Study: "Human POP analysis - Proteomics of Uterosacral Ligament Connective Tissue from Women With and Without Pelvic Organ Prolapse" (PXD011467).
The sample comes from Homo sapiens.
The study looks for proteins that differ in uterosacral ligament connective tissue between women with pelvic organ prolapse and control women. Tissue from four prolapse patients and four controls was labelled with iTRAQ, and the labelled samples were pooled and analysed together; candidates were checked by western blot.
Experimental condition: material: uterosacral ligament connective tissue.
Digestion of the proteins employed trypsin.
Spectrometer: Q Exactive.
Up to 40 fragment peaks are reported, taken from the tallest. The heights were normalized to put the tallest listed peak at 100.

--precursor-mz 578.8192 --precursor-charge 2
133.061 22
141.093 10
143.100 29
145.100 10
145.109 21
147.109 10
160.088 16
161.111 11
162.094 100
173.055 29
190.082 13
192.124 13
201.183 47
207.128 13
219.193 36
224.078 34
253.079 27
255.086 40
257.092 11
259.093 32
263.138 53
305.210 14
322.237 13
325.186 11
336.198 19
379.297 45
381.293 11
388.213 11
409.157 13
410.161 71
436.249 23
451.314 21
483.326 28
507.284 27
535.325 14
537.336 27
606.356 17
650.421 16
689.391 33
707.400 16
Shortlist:
1) (+304.21)-MAVTFIGN (prob. 99%)
Elemental formula: C45[13C]7H85N12[15N]O14S; Mass error: -2.3 ppm; Bonds covered: 6 of 7; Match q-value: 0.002; Protein: Tubulin beta chain (TUBB, P07437); Species: Homo sapiens; Termini: one end was not made by the enzyme; Order not fixed by the main ion series: F5-I6
Explained peaks: 133.061 -> y1, 190.082 -> y2, 436.249 -> b1, 507.284 -> b2, 606.356 -> b3, 707.400 -> b4, 173.055 -> y2-NH3, 689.391 -> b4-H2O, 305.210 -> cleaved tag